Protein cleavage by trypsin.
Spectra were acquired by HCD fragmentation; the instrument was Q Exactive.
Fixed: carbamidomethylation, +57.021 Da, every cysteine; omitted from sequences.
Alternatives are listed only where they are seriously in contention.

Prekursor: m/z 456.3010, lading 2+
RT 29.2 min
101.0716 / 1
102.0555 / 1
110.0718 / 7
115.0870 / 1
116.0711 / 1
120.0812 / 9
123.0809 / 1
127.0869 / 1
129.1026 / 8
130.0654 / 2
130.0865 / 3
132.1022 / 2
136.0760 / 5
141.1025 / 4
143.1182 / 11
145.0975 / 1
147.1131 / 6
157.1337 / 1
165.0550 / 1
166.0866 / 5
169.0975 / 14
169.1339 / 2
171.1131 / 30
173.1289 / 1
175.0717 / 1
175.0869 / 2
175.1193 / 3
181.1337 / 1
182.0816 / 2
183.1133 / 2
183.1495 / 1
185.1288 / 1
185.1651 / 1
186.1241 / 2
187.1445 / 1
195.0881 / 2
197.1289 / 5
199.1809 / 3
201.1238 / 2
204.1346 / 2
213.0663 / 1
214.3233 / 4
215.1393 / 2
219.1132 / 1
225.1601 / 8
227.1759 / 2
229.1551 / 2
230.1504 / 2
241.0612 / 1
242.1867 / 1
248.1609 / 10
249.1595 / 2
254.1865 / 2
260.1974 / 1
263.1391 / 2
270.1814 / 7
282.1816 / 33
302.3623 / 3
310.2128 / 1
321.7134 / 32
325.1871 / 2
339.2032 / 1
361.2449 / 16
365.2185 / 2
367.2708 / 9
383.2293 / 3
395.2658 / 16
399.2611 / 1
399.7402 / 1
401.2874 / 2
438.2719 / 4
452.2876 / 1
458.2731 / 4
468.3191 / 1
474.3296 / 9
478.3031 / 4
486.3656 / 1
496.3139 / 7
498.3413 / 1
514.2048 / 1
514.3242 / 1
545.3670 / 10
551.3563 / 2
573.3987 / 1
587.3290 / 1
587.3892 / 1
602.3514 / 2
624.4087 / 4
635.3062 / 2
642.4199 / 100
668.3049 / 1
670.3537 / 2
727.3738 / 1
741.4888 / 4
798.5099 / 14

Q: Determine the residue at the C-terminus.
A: Residue: lysine (K).

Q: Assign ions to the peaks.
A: {"147.1131": "y(1) +K", "248.1609": "y(2) +T", "361.2449": "y(3) +I", "474.3296": "y(4) +I", "545.3670": "y(5) +A", "642.4199": "y(6) +P", "321.7134": "y(6)++", "741.4888": "y(7) +V", "798.5099": "y(8) +G", "171.1131": "b(2) +LG", "270.1814": "b(3) +V", "438.2719": "b(5) +PA", "551.3563": "b(6) +I", "129.1026": "y(1)-H2O", "130.0865": "y(1)-NH3", "230.1504": "y(2)-H2O", "229.1551": "y(4)-NH3++", "624.4087": "y(6)-H2O", "143.1182": "a(2)", "242.1867": "a(3)", "141.1025": "PA-CO internal", "157.1337": "AI-CO internal", "169.0975": "PA internal", "169.1339": "VP-CO internal", "185.1288": "AI internal", "187.1445": "IT-CO internal", "197.1289": "VP internal", "199.1809": "II-CO internal", "215.1393": "IT internal", "227.1759": "II internal", "282.1816": "PAI internal", "325.1871": "GVPA internal", "395.2658": "PAII internal", "399.2611": "AIIT internal", "496.3139": "PAIIT internal"}

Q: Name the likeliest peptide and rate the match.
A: {"LGVPAIITK": "99%"}

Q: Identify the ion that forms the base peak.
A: That peak, m/z 642.4199, is y(6): the last 6 residues (PAIITK), charge 1+.